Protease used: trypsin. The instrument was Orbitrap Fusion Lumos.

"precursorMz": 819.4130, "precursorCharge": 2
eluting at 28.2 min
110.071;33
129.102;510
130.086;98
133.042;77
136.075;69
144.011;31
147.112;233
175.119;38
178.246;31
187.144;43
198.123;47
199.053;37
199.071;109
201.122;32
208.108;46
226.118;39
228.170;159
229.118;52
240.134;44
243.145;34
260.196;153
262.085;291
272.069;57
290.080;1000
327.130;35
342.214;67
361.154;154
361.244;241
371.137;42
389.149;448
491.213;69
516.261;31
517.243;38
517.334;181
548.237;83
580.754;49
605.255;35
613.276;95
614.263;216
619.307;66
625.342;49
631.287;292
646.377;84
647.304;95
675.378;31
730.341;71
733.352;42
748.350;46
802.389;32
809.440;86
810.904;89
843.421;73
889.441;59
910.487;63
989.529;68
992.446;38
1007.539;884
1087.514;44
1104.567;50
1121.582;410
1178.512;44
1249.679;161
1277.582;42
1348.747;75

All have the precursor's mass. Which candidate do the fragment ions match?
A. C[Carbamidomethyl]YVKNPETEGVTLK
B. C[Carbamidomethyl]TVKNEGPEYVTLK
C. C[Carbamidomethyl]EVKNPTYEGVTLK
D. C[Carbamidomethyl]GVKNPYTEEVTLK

Answer: C
Matched ions (b and y): 8 for A, 7 for B, 19 for C and 5 for D.

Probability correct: 99%
What each peak is: b2 at 290.080, y9 at 1007.539, y1-H2O at 129.102, b3 at 389.149, y10 at 1121.582, b5 at 631.287, a2 at 262.085, y3 at 361.244, y1 at 147.112, b5-NH3 at 614.263, y5 at 517.334, y11 at 1249.679, internal VK at 228.170, a3 at 361.154, y2 at 260.196, y1-NH3 at 130.086, b5-H2O at 613.276, internal PTYEGV at 647.304, prec-NH3^2+ at 810.904, y7 at 809.440, y6 at 646.377, internal PTYEG at 548.237, a1 at 133.042, y12 at 1348.747, immonium Y at 136.075, internal PTYE at 491.213, y9-H2O at 989.529, internal VKN at 342.214, y8 at 910.487, b2-H2O at 272.069, internal EV at 229.118, y11^2+ at 625.342, b10-H2O^2+ at 580.754, b10 at 1178.512, b3-H2O at 371.137, b11 at 1277.582, b8 at 992.446, b4 at 517.243, internal KN at 243.145, internal VT at 201.122